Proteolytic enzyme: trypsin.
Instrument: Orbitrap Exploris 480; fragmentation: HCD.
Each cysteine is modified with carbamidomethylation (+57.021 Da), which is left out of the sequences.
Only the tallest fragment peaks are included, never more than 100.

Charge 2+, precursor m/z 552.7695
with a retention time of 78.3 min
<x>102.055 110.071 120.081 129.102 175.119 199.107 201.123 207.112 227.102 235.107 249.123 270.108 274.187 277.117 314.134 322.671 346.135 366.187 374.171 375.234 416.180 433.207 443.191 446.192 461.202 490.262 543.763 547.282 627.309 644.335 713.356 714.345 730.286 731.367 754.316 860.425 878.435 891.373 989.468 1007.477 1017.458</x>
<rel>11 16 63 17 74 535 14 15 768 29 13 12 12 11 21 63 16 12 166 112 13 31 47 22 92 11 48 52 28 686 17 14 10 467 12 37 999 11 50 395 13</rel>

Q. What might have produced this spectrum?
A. PEFSPGDTVR (confident)

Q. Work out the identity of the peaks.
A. {"imm E": 102.055, "imm F": 120.081, "y1": 175.119, "a2": 199.107, "internal TV": 201.123, "internal FS-CO": 207.112, "b2": 227.102, "internal FS": 235.107, "internal EF-CO": 249.123, "internal PGD": 270.108, "y2": 274.187, "internal EF": 277.117, "y6^2": 322.671, "y7^2": 366.187, "b3": 374.171, "y3": 375.234, "a4": 433.207, "b4-H2O": 443.191, "b4": 461.202, "y4": 490.262, "precursor-H2O^2": 543.763, "y5": 547.282, "y6-NH3": 627.309, "y6": 644.335, "y7-H2O": 713.356, "y7-NH3": 714.345, "y7": 731.367, "y8-H2O": 860.425, "y8": 878.435, "y9-H2O": 989.468, "y9": 1007.477}